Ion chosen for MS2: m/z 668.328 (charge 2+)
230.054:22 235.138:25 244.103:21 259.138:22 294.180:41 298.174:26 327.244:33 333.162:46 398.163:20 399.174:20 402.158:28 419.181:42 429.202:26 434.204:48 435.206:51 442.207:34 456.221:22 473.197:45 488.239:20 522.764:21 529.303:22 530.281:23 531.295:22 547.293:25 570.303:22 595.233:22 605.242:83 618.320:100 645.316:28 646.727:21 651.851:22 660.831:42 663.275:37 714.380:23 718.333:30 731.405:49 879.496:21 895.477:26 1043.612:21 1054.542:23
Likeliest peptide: NAFTLALGEGSAAN (0.85); alternatively something else (0.15)
Modified residues: none
Theoretical neutral mass: 1334.6466 Da
Termini: one end was not made by the enzyme
Marked peaks: 333.162 -> b3+, 402.158 -> y5-NH3+, 419.181 -> y5+, 434.204 -> b4+, 547.293 -> b5+, 605.242 -> y7+, 618.320 -> b6+, 714.380 -> b7-NH3+, 718.333 -> y8+, 731.405 -> b7+

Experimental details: Sample organism: Akkermansia muciniphila ATCC BAA-835. Sample details: strain: ATCC BAA-835; treatment: monoculture; medium: BHI base medium; material: cell pellet; time: 24 h. Proteins were cut into peptides with trypsin. Mass spectrometer used: timsTOF Pro.